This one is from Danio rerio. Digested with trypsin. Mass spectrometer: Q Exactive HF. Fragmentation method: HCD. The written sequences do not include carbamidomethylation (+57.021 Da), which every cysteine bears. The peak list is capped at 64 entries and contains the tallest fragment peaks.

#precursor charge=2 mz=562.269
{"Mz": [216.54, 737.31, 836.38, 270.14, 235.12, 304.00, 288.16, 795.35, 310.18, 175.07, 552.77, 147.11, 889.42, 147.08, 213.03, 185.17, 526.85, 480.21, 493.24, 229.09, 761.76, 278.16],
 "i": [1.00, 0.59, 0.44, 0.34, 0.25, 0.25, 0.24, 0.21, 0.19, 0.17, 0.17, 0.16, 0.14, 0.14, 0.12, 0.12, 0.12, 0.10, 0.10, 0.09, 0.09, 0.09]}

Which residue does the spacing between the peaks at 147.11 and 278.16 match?
A gap of 131.05 fits methionine (M), residue mass 131.04.

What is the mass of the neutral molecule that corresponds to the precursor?
In daltons, 1122.523, from (m/z − 1.00728) × 2.

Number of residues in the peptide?
Length: 10 residues.

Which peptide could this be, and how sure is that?
SSLVEQSDMK [0.99]

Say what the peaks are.
y(1): 147.11
y(2): 278.16
y(4): 480.21
y(6): 737.31
y(7): 836.38
b(2): 175.07
b(3): 288.16
b(3)-H2O: 270.14
a(2): 147.08

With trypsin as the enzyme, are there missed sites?
No, none.